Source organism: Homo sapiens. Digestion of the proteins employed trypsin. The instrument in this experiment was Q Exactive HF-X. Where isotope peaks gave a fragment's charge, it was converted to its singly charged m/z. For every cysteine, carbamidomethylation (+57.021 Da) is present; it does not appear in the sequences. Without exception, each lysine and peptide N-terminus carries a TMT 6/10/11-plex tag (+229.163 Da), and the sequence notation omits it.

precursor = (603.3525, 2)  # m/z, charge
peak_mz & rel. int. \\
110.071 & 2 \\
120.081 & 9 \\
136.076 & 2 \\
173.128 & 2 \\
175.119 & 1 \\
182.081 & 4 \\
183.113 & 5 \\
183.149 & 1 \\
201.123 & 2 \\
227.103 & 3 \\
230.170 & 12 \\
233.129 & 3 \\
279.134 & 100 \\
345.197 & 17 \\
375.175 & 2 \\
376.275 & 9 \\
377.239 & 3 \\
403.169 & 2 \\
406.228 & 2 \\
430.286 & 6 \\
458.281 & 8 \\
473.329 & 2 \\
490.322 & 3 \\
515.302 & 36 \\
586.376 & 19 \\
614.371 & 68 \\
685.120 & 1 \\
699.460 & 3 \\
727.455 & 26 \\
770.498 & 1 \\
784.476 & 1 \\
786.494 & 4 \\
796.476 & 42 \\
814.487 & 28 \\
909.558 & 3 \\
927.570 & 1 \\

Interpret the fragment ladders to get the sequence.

In neutral form, the 2+ precursor at m/z 603.3525 has a mass of 1204.690 Da.

b ions in order from the N-terminus, measured from a proton (1.007):
b1 345.197: +344.190 = D with the terminal +229.16
b2 458.281: +113.084 = L/I
b3 515.302: +57.021 = G
b4 614.371: +99.069 = V
b5 727.455: +113.084 = L/I
b6 814.487: +87.032 = S
b7 927.570: +113.083 = L/I
Beyond the last b ion, up to the whole peptide (MH+, less water): 260.12 = a gap that fits L/I + M(+15.99), or P + Y (order open)

So far the sequence reads DLGVLSL{260.12}, with masses in place of the unread parts. Each L may be isoleucine.

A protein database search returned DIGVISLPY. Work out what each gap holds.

The gap of 260.12 is PY, calculated 260.116.
The whole peptide comes to 1204.691 Da, against 1204.690 measured.

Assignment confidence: near certain, 99%
Fragment ions: y1 (182.081); y2 (279.134); b1 (345.197); b2 (458.281); b3 (515.302); b4 (614.371); b5 (727.455); b6 (814.487); b7 (927.570); b6-H2O (796.476); b7-H2O (909.558); a2 (430.286); a4 (586.376); a5 (699.460); a6 (786.494); IS-CO internal (173.128); IS-H2O internal (183.113); IS internal (201.123); imm. Y (136.076); whole tag (230.170)